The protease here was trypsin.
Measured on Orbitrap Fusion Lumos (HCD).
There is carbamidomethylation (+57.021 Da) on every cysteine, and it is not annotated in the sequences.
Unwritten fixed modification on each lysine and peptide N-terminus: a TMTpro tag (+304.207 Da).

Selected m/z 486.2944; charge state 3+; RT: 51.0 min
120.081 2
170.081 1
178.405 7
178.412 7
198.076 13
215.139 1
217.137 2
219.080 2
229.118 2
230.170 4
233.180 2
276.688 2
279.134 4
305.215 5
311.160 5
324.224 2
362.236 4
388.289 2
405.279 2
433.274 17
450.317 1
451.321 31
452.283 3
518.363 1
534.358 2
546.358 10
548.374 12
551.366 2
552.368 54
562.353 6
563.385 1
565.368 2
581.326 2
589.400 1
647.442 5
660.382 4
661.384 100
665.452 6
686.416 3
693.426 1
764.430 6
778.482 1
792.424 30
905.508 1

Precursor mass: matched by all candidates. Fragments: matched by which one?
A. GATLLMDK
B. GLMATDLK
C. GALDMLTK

C
Totals of matched b and y ions: 3 for A, 2 for B and 10 for C.

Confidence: confident, 99%
Assigned peaks:
internal LT 215.139
internal LD 229.118
y2^2 276.688
tag ion 305.215
y3-H2O^2 324.224
b1 362.236
a2 405.279
b2 433.274
y1 451.321
a3 518.363
y2-H2O 534.358
b3 546.358
y2 552.368
y3-H2O 647.442
b4 661.384
y3 665.452
a5 764.430
y4-H2O 778.482
b5 792.424
b6 905.508